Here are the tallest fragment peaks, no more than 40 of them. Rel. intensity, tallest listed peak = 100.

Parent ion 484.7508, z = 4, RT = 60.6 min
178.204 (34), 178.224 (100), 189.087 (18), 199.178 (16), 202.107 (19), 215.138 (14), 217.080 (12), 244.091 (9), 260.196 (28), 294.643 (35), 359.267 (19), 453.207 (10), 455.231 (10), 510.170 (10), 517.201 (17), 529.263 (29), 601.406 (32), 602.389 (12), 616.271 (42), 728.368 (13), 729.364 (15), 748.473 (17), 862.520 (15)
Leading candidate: YSHEVLSEENFK(+114.04)VLK
Confidence: 99%
Calculated monoisotopic mass: 1934.9738 Da
Precursor mass error: +0.2 ppm
Backbone bonds with an ion: 8 of 14
Peak annotations: 260.196 = y2; 359.267 = y3; 601.406 = y4; 748.473 = y5; 862.520 = y6; 517.201 = b4; 616.271 = b5; 729.364 = b6

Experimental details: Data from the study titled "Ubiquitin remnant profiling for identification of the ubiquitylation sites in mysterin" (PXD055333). Sample species: Homo sapiens. Sample details: strain: HEK293T; material: cells; extract: K-ε-GG ubiquitin remnant peptide enrichment. Proteins were subjected to digestion with trypsin. Fragmentation by HCD; spectra measured on Orbitrap Fusion Lumos.